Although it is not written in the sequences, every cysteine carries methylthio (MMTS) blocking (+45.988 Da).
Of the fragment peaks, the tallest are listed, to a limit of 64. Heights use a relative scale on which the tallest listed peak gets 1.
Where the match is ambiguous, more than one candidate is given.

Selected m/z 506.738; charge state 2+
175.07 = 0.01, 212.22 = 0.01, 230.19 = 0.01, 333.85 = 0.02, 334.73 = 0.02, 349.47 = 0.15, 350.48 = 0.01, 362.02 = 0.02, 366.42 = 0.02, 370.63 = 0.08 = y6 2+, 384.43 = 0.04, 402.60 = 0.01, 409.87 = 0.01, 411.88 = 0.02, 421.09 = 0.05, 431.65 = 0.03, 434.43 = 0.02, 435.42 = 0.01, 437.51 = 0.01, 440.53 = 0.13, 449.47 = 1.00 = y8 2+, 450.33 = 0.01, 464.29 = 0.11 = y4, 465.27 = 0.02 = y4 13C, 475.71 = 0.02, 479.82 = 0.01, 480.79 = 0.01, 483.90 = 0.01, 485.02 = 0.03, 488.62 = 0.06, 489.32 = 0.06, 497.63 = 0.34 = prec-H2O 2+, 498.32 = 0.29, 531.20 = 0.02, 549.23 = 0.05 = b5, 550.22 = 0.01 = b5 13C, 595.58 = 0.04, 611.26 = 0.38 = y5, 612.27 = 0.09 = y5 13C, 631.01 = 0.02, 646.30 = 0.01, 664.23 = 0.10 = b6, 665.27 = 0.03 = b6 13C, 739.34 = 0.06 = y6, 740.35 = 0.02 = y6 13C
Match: DGTKFDSSR
ID confidence: near certain
Modified residues: none | Formula: C41H65N13O17 | Theoretical neutral mass: 1011.4621 Da | Cleavages seen: 5 of 8 | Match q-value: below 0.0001 | Measured neutral mass: 1011.461 Da

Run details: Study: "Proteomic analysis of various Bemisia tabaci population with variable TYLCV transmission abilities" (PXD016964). Sampled organism(s): Bemisia tabaci. Experimental condition: material: whole adult insects; medium: cotton seedlings. Cleaved with trypsin. Spectra from LTQ Orbitrap Velos. MS2 resolution: low (0.5 m/z tolerance).